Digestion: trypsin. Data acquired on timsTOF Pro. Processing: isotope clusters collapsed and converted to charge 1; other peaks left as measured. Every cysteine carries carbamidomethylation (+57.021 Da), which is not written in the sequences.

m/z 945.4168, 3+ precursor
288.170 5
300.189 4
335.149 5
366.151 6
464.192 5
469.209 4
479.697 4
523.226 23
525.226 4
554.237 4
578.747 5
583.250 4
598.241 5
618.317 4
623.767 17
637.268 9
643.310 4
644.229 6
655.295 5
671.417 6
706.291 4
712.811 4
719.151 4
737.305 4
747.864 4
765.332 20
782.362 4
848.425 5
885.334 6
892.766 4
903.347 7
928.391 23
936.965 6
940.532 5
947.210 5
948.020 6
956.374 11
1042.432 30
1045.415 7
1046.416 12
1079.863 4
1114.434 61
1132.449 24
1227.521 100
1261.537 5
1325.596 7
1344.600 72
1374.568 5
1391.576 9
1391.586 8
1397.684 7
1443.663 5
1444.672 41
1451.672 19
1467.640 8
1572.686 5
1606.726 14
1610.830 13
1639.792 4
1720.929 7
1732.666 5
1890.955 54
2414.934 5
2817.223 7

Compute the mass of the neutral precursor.
2833.229 Da, obtained as 3 × (m/z − 1.00728).

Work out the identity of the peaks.
- int. SIV, 300.189
- y2, 335.149
- int. YWN, 464.192
- y4, 523.226
- y5, 637.268
- b6, 644.229
- y11-NH3++, 737.305
- y6, 765.332
- b9-H2O, 885.334
- b9, 903.347
- y7, 928.391
- b10-H2O, 956.374
- y8, 1042.432
- b11, 1045.415
- b12-H2O, 1114.434
- b12, 1132.449
- b13-H2O, 1227.521
- b14, 1344.600
- y10-NH3, 1374.568
- y10, 1391.576
- b15, 1443.663
- y12-NH3, 1572.686
- b16, 1606.726

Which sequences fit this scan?
HCGMGTASTAASIVVYWNYQNSTCR - near certain, 99%